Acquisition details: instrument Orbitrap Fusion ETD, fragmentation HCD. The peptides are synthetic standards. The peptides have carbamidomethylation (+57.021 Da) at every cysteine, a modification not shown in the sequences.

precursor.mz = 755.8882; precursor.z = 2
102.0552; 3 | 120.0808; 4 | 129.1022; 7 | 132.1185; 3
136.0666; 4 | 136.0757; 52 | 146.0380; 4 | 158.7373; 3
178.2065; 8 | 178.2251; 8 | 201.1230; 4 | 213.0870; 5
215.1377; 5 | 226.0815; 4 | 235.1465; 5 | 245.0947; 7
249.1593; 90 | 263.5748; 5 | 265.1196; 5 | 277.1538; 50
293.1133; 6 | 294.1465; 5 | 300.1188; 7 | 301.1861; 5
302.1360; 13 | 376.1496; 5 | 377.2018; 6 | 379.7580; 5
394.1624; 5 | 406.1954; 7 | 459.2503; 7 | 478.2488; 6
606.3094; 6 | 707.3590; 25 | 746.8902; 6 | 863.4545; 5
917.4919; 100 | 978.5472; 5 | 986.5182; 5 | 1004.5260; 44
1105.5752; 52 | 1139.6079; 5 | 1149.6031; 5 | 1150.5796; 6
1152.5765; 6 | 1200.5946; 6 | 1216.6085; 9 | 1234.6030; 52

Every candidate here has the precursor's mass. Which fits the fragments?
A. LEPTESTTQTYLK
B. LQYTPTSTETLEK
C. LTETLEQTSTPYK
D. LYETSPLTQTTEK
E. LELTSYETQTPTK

D, i.e. LYETSPLTQTTEK. Matched b and y ions by option: 1 for A, 0 for B, 1 for C, 11 for D and 1 for E.

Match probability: 99%
Fragment assignments:
m/z 102.0552: immonium E
m/z 129.1022: y1-H2O
m/z 136.0757: immonium Y
m/z 215.1377: int LT
m/z 249.1593: a2
m/z 265.1196: int YE-CO
m/z 277.1538: b2
m/z 293.1133: int YE
m/z 376.1496: int YET-H2O
m/z 377.2018: y3
m/z 394.1624: int YET
m/z 406.1954: b3
m/z 459.2503: y8(2+)
m/z 478.2488: y4
m/z 606.3094: y5
m/z 707.3590: y6
m/z 917.4919: y8
m/z 986.5182: y9-H2O
m/z 1004.5260: y9
m/z 1105.5752: y10
m/z 1216.6085: y11-H2O
m/z 1234.6030: y11